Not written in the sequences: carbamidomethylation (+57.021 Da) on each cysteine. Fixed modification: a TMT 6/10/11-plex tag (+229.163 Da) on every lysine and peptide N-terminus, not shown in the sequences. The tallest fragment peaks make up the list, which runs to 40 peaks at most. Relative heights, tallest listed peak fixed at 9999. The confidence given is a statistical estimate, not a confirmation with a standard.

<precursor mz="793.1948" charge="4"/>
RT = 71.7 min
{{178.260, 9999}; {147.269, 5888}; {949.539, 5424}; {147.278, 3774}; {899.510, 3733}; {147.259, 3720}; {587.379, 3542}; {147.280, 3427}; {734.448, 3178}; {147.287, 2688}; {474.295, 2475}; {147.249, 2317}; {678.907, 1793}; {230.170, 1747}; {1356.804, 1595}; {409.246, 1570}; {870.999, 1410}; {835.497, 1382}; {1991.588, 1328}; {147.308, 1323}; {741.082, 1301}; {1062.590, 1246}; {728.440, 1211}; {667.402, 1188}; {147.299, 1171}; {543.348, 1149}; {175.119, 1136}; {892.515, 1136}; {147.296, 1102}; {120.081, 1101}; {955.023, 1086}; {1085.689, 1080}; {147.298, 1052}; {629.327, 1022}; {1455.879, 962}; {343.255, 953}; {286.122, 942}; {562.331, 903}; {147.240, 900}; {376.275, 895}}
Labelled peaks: 175.119 = y1 +R; 1085.689 = y7; 543.348 = y7^2+; 1356.804 = y10 +VGD; 678.907 = y10^2+; 1455.879 = y11 +V; 728.440 = y11^2+; 870.999 = y14^2+ +PGM; 899.510 = y15^2+ +G; 1062.590 = y18^2+ +PTQ; 741.082 = y19^3+ +P; 343.255 = b1 +I; 474.295 = b2 +M; 587.379 = b3 +L; 734.448 = b4 +F; 835.497 = b5 +T; 892.515 = b6 +G; 949.539 = b7 +G; 955.023 = y16-NH3^2+; 286.122 = int PGM; 120.081 = F immonium; 230.170 = whole tag
Putative IDs:
  IMLFTGGPPTQGPGMVVGDELKTPIR: high, 99%
PTMs: only the fixed ones | Error: +1.8 ppm | Bond coverage: 14 of 25 | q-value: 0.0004

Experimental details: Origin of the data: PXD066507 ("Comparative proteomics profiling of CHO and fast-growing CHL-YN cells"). Organism: Cricetulus griseus. Proteolytic enzyme: trypsin. Acquisition details: instrument Orbitrap Fusion Lumos, fragmentation HCD.